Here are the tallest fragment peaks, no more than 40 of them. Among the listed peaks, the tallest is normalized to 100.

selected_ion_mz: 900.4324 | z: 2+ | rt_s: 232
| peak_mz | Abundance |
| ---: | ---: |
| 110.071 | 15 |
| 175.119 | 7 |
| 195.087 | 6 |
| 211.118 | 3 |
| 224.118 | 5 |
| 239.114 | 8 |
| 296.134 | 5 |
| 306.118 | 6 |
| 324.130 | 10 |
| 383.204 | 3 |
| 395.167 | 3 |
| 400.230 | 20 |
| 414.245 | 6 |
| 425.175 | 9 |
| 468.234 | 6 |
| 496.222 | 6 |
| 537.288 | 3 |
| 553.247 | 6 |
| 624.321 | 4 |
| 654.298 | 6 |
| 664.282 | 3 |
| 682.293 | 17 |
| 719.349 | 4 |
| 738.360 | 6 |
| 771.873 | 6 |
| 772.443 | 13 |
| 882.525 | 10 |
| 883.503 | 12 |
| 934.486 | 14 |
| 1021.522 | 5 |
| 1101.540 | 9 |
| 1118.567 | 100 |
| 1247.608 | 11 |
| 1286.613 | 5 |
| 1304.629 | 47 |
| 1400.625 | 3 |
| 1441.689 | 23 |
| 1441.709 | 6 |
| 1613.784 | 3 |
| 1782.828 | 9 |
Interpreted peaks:
175.119 y1
400.230 y3
537.288 y4
624.321 y5
738.360 y6
934.486 y8
1021.522 y9
1118.567 y10
1247.608 y11
1304.629 y12
1441.689 y13
771.873 y14^2
1613.784 y15
496.222 b4
553.247 b5
682.293 b6
1400.625 b13
383.204 y3-17
1101.540 y10-17
1286.613 y12-18
664.282 b6-18
468.234 a4
654.298 a6
195.087 internal HG
211.118 internal TH-28
239.114 internal TH
296.134 internal THG
306.118 internal HGE-18
324.130 internal HGE
425.175 internal THGE
110.071 imm(H)
Potential peptides:
  WATHGEPSPVNSHPQR (0.99)
Modifications: none
Molecular formula: C78H114N26O24
Monoisotopic mass: 1798.8499 Da
Mass error: +0.2 ppm
Intensity explained: 85%
Bonds covered: 13 of 15
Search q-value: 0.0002
Neutral mass: 1798.850 Da
Residues whose order the peaks leave open: P9-V10, P14-Q15

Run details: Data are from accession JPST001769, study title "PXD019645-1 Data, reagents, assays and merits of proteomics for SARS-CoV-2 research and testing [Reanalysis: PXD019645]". Protease used: trypsin. Spectra were acquired on Orbitrap Fusion Lumos.